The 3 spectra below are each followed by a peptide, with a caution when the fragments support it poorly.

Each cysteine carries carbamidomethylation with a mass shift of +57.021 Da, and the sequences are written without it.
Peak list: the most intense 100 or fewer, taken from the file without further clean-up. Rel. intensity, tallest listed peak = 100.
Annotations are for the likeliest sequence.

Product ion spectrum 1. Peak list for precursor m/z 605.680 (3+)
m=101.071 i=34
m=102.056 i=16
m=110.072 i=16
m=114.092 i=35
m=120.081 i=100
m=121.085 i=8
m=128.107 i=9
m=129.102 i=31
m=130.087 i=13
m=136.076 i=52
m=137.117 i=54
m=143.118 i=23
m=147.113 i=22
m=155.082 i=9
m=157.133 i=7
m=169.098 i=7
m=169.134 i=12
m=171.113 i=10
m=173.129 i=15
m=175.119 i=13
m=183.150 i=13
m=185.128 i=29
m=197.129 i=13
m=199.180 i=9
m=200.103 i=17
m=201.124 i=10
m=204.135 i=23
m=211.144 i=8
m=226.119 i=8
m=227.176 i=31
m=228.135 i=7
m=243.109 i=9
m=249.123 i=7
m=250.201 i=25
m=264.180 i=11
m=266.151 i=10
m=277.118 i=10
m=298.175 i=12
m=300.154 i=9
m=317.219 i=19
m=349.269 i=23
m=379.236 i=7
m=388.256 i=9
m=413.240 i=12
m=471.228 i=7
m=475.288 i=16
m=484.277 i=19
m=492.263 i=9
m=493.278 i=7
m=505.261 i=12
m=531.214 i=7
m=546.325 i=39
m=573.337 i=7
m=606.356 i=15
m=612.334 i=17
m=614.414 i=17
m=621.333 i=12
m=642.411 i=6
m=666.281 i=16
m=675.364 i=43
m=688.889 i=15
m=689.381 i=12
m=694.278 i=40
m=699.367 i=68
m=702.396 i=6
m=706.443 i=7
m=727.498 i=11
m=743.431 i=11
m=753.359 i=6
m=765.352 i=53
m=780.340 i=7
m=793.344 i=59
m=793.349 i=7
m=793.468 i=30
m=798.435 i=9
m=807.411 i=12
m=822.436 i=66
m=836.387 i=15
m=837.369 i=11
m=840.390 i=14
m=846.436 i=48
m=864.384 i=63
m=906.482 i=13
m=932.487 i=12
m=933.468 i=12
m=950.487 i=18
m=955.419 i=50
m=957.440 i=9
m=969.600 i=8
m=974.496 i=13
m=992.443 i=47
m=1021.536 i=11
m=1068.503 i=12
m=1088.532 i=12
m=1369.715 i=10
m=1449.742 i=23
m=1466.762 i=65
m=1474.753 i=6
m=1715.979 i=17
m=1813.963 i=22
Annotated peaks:
185.128 → y1 +R[Label:13C(6)15N(4)]
300.154 → y2 +D
413.240 → y3 +L
484.277 → y4 +A
612.334 → y5 +Q
699.367 → y6 +S
846.436 → y7 +F
974.496 → y8 +Q
1088.532 → y9 +N
1369.715 → y12 +PAI
1466.762 → y13 +P
250.201 → b2 +LK[Label:13C(6)15N(2)]
349.269 → b3 +V
614.414 → b6 +PPA
727.498 → b7 +I
969.600 → b9 +NQ
1449.742 → y13-NH3
266.151 → int PPA
379.236 → int PPAI
493.278 → int PPAIN
621.333 → int PPAINQ
101.071 → Imm-Q
120.081 → Imm-F
121.085 → Imm-F M+1
Proposed peptides:
* LK[Label:13C(6)15N(2)]VPPAINQFSQALDR[Label:13C(6)15N(4)] - 0.99
Modifications: a heavy SILAC label on K2 and a heavy SILAC label on R16
Formula: C69[13C]12H133N17[15N]6O23
Monoisotopic mass: 1814.0169 Da

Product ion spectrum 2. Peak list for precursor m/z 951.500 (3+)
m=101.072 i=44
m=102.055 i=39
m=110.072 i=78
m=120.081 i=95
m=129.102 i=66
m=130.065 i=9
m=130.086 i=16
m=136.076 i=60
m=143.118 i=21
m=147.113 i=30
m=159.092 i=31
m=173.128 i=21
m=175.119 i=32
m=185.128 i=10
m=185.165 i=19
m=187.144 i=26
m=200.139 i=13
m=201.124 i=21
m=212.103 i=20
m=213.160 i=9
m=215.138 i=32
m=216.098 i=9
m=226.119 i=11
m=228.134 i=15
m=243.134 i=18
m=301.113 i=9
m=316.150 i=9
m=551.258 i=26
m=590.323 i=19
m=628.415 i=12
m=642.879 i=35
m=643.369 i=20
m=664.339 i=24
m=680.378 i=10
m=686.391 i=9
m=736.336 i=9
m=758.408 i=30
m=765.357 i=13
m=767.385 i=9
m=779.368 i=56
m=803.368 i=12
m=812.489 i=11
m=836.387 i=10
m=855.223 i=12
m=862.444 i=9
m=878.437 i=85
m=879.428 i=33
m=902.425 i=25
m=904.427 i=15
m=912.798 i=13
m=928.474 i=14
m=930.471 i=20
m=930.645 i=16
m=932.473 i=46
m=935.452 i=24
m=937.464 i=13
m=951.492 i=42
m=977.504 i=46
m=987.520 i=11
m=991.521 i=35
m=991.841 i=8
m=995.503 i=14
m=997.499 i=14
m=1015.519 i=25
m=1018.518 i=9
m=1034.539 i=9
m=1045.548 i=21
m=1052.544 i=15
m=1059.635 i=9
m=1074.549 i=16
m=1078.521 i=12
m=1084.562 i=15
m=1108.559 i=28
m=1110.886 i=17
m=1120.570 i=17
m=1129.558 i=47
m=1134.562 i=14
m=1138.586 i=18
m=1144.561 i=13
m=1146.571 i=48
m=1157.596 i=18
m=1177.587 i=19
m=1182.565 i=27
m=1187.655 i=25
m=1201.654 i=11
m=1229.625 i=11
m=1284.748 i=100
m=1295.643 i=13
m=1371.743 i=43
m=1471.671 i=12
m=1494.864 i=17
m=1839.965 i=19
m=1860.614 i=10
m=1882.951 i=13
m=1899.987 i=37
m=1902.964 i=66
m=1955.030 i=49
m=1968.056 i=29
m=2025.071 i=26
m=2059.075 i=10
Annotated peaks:
175.119 → y1 +R
628.415 → y6
1059.635 → y10
1284.748 → y12 +PQ
642.879 → y12++
686.391 → y13++ +S
1129.558 → b10-H2O
101.072 → Imm-Q
120.081 → Imm-F
159.092 → Imm-W
Proposed peptides:
* TFDKQQANTIFWSPQGQFVVLAGLR as its M+1 isotope - 0.50
* TFDKQQAN[Deamidated]TIFWSPQGQFVVLAGLR - 0.05
The extra dalton could be deamidation or an isotope peak.

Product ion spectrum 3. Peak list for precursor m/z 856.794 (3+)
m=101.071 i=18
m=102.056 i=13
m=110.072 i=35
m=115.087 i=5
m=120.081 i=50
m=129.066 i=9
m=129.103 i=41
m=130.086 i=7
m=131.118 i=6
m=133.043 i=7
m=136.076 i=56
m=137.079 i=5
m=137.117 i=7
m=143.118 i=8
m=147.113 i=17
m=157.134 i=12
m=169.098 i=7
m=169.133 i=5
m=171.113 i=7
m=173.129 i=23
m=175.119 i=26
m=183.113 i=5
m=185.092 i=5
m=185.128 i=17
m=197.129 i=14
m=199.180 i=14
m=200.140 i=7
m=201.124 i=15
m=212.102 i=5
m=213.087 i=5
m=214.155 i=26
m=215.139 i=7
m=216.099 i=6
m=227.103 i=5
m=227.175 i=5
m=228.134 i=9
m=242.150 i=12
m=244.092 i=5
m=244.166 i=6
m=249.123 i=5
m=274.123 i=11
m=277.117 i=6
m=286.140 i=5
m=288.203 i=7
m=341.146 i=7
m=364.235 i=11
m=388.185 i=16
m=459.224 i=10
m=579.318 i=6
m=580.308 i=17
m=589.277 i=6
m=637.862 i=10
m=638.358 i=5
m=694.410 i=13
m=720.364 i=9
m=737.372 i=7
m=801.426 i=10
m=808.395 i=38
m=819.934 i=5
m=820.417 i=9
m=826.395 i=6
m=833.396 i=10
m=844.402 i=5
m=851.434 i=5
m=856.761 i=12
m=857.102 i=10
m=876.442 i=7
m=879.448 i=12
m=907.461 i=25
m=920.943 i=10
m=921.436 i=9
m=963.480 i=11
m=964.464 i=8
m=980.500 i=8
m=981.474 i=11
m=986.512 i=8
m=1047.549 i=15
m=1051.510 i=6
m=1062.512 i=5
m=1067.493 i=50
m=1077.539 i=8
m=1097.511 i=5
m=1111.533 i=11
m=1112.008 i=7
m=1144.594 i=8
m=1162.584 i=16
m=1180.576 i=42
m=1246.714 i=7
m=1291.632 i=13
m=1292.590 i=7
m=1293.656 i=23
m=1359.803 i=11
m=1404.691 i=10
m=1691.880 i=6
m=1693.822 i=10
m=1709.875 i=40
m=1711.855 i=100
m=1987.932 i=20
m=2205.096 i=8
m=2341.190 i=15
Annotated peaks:
175.119 → y1 +R
288.203 → y2 +I
579.318 → y4 +QY
808.395 → y6 +ND
907.461 → y7 +V
1067.493 → y8 +C
1180.576 → y9 +L
1293.656 → y10 +L
2341.190 → y19
227.175 → b2 +II
364.235 → b3 +H
580.308 → b5 +TD
637.862 → b11++
1144.594 → b10-NH3
986.512 → b17-NH3++
199.180 → a2
341.146 → int PEN
101.071 → Imm-Q
102.056 → Imm-E
110.072 → Imm-H
133.043 → Imm-C(cam)
136.076 → Imm-Y
137.079 → Imm-Y M+1
638.358 → b11++ M+1
Proposed peptides:
* IIHTDIKPENILLCVNDQYIR as its M+1 isotope - 0.99
Modifications: only the fixed ones
Formula: C114H187N31O34S
Monoisotopic mass: 2566.3577 Da

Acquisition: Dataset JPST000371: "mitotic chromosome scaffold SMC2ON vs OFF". The biological material was derived from Gallus gallus. The study compares the protein composition of mitotic chromosome scaffolds from chicken cells with the condensin subunit SMC2 switched on or off. It uses SILAC labelling so that both conditions are mixed and quantified within the same runs. Proteolysis: trypsin. Mass spectrometer: LTQ Orbitrap Velos.